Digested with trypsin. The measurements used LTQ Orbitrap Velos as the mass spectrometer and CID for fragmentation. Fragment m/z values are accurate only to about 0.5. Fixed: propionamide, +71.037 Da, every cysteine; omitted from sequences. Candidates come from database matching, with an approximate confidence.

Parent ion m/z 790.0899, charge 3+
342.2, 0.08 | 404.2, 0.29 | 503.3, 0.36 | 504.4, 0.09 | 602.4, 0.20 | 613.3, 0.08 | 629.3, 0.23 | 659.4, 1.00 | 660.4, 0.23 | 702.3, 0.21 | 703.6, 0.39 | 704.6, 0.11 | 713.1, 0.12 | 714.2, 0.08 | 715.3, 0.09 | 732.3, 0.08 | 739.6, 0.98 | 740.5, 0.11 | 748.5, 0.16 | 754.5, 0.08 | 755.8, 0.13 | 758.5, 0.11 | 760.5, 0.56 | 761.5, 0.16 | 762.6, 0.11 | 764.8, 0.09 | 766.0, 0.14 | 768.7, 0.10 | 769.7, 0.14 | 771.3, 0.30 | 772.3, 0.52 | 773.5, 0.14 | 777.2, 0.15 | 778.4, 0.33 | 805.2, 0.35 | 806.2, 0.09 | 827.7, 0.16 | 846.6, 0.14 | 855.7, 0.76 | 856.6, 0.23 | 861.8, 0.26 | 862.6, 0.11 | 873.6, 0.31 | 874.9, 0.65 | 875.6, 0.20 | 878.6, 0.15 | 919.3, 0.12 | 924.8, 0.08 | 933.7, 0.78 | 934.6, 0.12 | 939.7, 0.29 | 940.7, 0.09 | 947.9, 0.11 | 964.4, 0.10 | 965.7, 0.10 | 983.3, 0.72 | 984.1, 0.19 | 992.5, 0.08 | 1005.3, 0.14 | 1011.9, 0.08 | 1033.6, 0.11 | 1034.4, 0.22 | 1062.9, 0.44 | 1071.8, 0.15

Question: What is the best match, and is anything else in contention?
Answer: LLDMGVESFFLATALTGVVTQR - very high, 99%

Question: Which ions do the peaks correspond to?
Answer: 342.2 is b3 | 404.2 is y3 | 503.3 is y4 | 504.4 is y4 isotope | 602.4 is y5 | 629.3 is b6 | 659.4 is y6 | 660.4 is y6 isotope | 713.1 is b13^2+ | 739.6 is b14-18^2+ | 748.5 is b14^2+ | 760.5 is y7 | 761.5 is y7 isotope | 805.2 is b15^2+ | 846.6 is b16-18^2+ | 855.7 is b16^2+ | 873.6 is y8 | 874.9 is b17-18^2+ | 933.7 is b18^2+ | 983.3 is b19^2+ | 992.5 is b9 | 1033.6 is b20^2+ | 1071.8 is y20^2+

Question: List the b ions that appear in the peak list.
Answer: b3, b6, b9, b13, b14, b15, b16, b18, b19 and b20.

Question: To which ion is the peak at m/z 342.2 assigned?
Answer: That's b3 at m/z 342.2, in other words the first 3 residues (LLD), charge 1+.

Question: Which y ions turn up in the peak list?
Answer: y3, y4, y5, y6, y7, y8 and y20.